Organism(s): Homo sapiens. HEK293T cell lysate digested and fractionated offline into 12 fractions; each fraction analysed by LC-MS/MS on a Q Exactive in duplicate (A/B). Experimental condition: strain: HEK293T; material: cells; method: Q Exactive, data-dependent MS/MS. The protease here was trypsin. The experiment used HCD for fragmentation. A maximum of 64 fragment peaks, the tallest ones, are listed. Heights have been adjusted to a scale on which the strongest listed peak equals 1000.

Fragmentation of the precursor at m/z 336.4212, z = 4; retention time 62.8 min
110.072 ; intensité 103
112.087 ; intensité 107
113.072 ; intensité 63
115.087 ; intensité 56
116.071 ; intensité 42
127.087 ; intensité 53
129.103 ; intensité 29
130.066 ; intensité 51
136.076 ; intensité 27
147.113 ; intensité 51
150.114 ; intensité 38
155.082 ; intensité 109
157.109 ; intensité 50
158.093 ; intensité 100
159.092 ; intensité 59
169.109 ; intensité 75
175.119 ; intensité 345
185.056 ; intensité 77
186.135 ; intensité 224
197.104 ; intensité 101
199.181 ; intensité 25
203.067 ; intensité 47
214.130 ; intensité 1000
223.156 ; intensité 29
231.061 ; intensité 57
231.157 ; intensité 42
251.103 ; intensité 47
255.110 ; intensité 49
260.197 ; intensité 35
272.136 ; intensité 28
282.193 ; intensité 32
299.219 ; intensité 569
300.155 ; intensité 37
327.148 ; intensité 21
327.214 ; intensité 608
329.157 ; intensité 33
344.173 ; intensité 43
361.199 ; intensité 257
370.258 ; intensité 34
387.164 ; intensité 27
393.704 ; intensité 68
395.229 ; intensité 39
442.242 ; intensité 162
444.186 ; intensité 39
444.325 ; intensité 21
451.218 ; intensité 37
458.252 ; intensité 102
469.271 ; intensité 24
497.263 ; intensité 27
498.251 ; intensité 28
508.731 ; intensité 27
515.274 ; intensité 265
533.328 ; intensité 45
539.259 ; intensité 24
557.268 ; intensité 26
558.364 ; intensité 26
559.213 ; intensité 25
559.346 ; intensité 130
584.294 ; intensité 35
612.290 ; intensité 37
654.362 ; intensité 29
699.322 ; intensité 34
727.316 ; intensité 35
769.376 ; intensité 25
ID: RGLDDDRGPWR
Assignment confidence: 99%
Modifications: none | Error: +1.4 ppm | Matched intensity: 76% | Bonds covered: 8 of 10 | Organism: Homo sapiens | Residues the ladder does not order: R1-G2, D6-R7
Peaks accounted for:
mz,ion
214.130,b2
327.214,b3
299.219,a3
175.119,y1
515.274,y4
361.199,y2
186.135,a2
442.242,b4
155.082,int(GP)
112.087,imm R-NH3
458.252,y3
197.104,b2-NH3
158.093,y1-NH3
393.704,y6++
159.092,imm W
231.061,int(DD)
127.087,int(GP-CO)
157.109,y1-H2O
203.067,int(DD-CO)
344.173,y2-NH3
444.186,int(DDRG)
451.218,y7++
329.157,int(DRG)
498.251,y4-NH3
272.136,int(DR)
508.731,y8++
387.164,int(DDR)
497.263,y4-H2O
557.268,b5
769.376,y6-NH3
539.259,b5-H2O